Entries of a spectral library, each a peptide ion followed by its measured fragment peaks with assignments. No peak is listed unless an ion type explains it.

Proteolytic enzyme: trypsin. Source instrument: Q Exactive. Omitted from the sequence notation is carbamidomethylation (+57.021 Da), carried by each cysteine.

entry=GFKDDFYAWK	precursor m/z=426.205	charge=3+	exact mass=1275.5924
mz | rel_int [%] | annotation
120.081 | 97 | immonium F
129.102 | 35 | y1-H2O+
130.086 | 15 | y1-NH3+
136.076 | 100 | immonium Y
147.113 | 30 | y1+
158.093 | 3 | b3-H2O++
159.092 | 26 | immonium W
177.102 | 16 | a2+
187.087 | 9 | b2-H2O+
205.097 | 3 | b2+
207.113 | 3 | YA-CO internal
230.129 | 7 | AW-CO internal
235.108 | 4 | YA internal
244.129 | 4 | KD internal
258.124 | 7 | AW internal
315.182 | 3 | b3-H2O+
316.166 | 4 | b3-NH3+
333.192 | 19 | b3+
359.156 | 7 | KDD internal
404.229 | 19 | y3+
448.219 | 3 | b4+
506.225 | 4 | FKDD internal
550.266 | 2 | y4-NH3+
563.246 | 9 | b5+
567.293 | 13 | y4+
682.320 | 1 | a6+
710.315 | 7 | b6+
$$$$
Confidence: 99%

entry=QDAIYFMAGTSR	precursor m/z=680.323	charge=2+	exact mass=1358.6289
mz | rel_int [%] | annotation
101.072 | 16 | a1+
104.053 | 4 | immonium M
120.081 | 39 | immonium F
129.066 | 4 | AG internal
136.076 | 40 | immonium Y
175.119 | 18 | y1+
216.098 | 9 | a2+
226.083 | 23 | b2-H2O+
227.067 | 11 | b2-NH3+
244.093 | 38 | b2+
245.124 | 3 | y2-NH3+
297.119 | 24 | b3-H2O+
298.103 | 5 | b3-NH3+
300.155 | 4 | DAI internal
315.130 | 59 | b3+
410.204 | 14 | b4-H2O+
411.188 | 11 | b4-NH3+
420.220 | 14 | y4+
474.231 | 3 | y5-NH3+
491.258 | 21 | y5+
622.298 | 30 | y6+
769.367 | 52 | y7+
932.431 | 100 | y8+
1045.509 | 19 | y9+
1116.551 | 25 | y10+
1231.577 | 5 | y11+
$$$$
Confidence: 99%

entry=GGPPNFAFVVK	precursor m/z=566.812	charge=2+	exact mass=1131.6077
mz | rel_int [%] | annotation
84.081 | 30 | immonium K-NH3
87.056 | 15 | a2+
115.051 | 9 | b2+
120.081 | 100 | immonium F
129.102 | 53 | y1-H2O+
130.086 | 38 | y1-NH3+
147.113 | 64 | y1+
212.103 | 35 | b3+
246.181 | 22 | y2+
309.155 | 5 | b4+
345.249 | 5 | y3+
359.171 | 10 | PNF internal
430.209 | 9 | PNFA internal
492.319 | 14 | y4+
509.789 | 15 | y9++
527.261 | 4 | PPNFA internal
563.355 | 13 | y5+
577.277 | 12 | PNFAF internal
674.329 | 13 | PPNFAF internal
676.345 | 16 | PNFAFV internal
710.424 | 5 | y6+
824.468 | 15 | y7+
921.520 | 57 | y8+
$$$$
Confidence: 99%